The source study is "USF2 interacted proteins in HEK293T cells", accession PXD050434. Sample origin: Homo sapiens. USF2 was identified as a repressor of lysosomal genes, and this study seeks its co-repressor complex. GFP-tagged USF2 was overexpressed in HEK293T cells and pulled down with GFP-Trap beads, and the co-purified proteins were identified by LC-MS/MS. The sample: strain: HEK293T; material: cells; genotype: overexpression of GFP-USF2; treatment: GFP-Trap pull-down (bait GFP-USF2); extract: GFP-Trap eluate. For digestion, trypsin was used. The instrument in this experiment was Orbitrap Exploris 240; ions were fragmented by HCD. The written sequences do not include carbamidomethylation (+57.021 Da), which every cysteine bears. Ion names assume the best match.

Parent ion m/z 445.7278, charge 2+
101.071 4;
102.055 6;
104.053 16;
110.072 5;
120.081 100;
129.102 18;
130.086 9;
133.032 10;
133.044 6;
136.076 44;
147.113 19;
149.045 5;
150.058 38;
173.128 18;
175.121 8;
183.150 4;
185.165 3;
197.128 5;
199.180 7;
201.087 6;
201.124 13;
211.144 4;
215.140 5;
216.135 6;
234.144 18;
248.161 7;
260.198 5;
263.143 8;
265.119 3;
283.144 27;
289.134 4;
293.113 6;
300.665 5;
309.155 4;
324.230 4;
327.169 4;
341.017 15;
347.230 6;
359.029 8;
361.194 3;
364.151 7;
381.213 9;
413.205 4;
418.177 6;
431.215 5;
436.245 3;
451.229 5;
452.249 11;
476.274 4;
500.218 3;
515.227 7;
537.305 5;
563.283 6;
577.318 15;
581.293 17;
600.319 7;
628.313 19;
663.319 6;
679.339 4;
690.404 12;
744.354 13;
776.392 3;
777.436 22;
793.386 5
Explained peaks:
y1	150.058
y2	263.143
b2	289.134
b3	418.177
b4	515.227
b5	628.313
a5	600.319
imm(E)	102.055
imm(M)	104.053
imm(C(cam))	133.044
Interpretation: KCEPIIM, possible